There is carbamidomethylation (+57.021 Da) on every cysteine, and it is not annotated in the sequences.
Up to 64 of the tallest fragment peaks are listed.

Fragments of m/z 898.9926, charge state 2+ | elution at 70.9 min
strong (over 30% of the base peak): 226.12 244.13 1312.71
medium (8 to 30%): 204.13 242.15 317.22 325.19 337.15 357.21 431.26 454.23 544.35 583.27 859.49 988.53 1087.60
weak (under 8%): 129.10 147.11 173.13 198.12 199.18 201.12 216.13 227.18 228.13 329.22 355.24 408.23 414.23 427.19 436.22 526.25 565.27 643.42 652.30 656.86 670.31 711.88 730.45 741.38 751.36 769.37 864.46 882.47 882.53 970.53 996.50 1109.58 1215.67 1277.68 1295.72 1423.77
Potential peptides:
- [Carbamyl]-SLLQPQVEESVLNLGK - 0.99
Mods: carbamylation on the N-terminus
Precursor error: +1.5 ppm
Explained intensity: 80%
Bonds covered: 13 of 15
Protein: Nucleolar protein 56 (NOP56, O00567)
Protein positions: 26-41
Taxon: Homo sapiens
Residues the ladder does not order: S1-L2, P5-Q6
Labelled peaks:
129.10 y1-H2O
147.11 y1
199.18 internal LL-CO
204.13 y2
216.13 a2
226.12 b2-H2O
227.18 internal LL
228.13 internal QV
242.15 internal LQ
244.13 b2
317.22 y3
325.19 internal PQV
329.22 a3
355.24 internal LLQ
357.21 b3
414.23 y4-NH3
431.26 y4
454.23 internal PQVE
544.35 y5
583.27 internal PQVEE
643.42 y6
656.86 y12(2+)
670.31 internal PQVEES
711.88 y13-H2O(2+)
730.45 y7
859.49 y8
970.53 y9-H2O
988.53 y9
1087.60 y10
1312.71 y12

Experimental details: The sample material stems from Homo sapiens. Conditions of this sample: clinical group: histologically normal; time: adult; material: monocytes; extract: basic reversed-phase peptide fractionation; method: basic reversed-phase fractionation, LTQ Orbitrap Elite; fraction: 24. The fragmentation method was HCD.